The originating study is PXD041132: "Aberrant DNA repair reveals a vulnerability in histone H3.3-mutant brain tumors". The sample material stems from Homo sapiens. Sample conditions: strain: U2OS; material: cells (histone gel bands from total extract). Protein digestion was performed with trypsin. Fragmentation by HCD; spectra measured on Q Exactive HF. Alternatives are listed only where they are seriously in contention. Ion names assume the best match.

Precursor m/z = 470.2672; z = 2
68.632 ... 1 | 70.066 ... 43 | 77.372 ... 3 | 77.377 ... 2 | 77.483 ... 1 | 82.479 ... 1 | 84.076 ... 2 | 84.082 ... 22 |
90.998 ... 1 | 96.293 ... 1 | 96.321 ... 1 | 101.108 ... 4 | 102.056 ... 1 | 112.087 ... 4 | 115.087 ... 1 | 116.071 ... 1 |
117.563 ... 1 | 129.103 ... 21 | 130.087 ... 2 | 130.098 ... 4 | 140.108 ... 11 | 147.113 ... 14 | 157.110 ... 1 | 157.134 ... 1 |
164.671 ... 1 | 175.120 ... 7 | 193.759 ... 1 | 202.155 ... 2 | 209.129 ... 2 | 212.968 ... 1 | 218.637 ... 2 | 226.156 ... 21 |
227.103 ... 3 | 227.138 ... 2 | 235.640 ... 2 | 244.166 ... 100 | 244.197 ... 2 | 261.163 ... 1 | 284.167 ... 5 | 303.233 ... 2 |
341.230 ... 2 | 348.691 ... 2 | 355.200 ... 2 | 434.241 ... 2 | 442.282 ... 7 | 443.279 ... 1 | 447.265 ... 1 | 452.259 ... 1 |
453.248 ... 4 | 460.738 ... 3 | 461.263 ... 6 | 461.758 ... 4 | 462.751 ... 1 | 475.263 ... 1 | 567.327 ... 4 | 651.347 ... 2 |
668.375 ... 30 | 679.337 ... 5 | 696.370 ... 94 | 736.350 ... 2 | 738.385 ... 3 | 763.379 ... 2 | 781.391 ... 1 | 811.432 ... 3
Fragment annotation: 244.166 = y2; 696.370 = b5; 70.066 = immonium P; 668.375 = a5; 84.082 = immonium K-NH3; 226.156 = y2-H2O; 129.103 = y1-H2O; 147.113 = y1; 442.282 = a3; 461.263 = prec-H2O++; 679.337 = b5-NH3; 284.167 = b4++; 567.327 = b4; 101.108 = immonium K; 461.758 = prec-NH3++; 112.087 = immonium R-NH3; 453.248 = b3-NH3; 227.103 = int(EP); 355.200 = y3-H2O; 341.230 = b2; 130.087 = y1-NH3; 348.691 = b5++; 227.138 = y2-NH3; 102.056 = immonium E; 452.259 = b3-H2O
Candidates, best first:
1. RK[Propionyl]EPEPK [probable]
PTMs: propionylation on K2 | Calculated mass: 938.5185 Da | Error: +1.4 ppm | Source protein: Flap endonuclease 1 (FEN1, P39748) | Taxon: Homo sapiens | Neutral mass: 938.520 Da | Residues whose order the peaks leave open: R1-K2, E3-P4